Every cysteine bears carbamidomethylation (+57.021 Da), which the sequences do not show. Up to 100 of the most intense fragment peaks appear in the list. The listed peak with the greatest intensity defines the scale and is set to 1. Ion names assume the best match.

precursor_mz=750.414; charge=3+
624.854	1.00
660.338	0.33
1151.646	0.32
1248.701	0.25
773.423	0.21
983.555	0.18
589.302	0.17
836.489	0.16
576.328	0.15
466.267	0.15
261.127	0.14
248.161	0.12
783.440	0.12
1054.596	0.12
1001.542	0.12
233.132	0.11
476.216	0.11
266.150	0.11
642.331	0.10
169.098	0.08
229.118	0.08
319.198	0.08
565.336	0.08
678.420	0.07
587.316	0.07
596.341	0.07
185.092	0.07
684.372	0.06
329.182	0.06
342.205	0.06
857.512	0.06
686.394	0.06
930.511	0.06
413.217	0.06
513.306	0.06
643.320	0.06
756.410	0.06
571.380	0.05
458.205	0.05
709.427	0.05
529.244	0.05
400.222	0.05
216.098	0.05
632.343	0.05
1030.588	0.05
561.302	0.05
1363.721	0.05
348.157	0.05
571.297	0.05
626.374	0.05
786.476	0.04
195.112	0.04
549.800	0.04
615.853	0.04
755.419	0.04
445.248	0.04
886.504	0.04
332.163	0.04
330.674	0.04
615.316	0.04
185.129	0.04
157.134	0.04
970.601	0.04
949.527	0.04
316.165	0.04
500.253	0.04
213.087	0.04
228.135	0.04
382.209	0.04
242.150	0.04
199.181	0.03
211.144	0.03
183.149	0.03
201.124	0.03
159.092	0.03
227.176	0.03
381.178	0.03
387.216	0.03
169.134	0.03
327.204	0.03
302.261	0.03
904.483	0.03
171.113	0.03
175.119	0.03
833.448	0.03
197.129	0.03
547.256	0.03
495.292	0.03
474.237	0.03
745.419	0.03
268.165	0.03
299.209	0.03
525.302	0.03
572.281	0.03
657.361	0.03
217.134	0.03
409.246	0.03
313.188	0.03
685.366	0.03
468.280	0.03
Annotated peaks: y12++ (624.85), b6 (660.34), y11 (1151.65), y12 (1248.70), b7 (773.42), y9 (983.56), b5 (589.30), y8 (836.49), y11++ (576.33), y4 (466.27), b2 (261.13), y2 (248.16), y10 (1054.60), b9 (1001.54), a2 (233.13), b4 (476.22), int PPA (266.15), b6-H2O (642.33), int PA (169.10), int LD (229.12), y3 (319.20), y5 (565.34), y6 (678.42), int PAFSAL (587.32), b6-CH4SO (596.34), int DP-CO (185.09), int LSQ (329.18), int ILD (342.21), int PPAF (413.22), b6-NH3 (643.32), b4-H2O (458.21), b7-CH4SO (709.43), int SQLA (400.22), int SQ (216.10), a6 (632.34), y13 (1363.72), b3 (348.16), b5-H2O (571.30), int PP (195.11), y12-H2O++ (615.85), b7-H2O (755.42), b8 (886.50), int LA (185.13), int LA-CO (157.13), int PAF (316.17), int PPAFS (500.25), int DP (213.09), int QL (242.15), int IL-CO (199.18), int LS (201.12), int IL (227.18), int DPPA (381.18), b2-CH4SO (197.13), int PAFSA (474.24), b5-CH4SO (525.30), b5-NH3 (572.28), int QLA (313.19)
Ranking:
* M(+15.99)LSQLAILDPPAFSALVFATK - high
PTMs: oxidation on M1
Bonds covered: 17 of 20
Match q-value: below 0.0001
Species: Ectocarpus siliculosus
Precursor neutral mass: 2248.220 Da
Order taken from the database: M1-L2, S14-A15, T20-K21

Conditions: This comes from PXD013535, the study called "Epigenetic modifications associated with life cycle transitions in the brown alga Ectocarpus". The sample under study is from Ectocarpus siliculosus. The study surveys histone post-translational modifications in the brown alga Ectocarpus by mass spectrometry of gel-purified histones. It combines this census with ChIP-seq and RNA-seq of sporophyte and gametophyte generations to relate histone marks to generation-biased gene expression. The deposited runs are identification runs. Recorded for this sample: strain: Ec32; material: histones from isolated nuclei; extract: acid-extracted histones, SDS-PAGE gel band, protease digest. Enzyme: trypsin. Acquisition details: instrument Q Exactive HF-X, fragmentation HCD.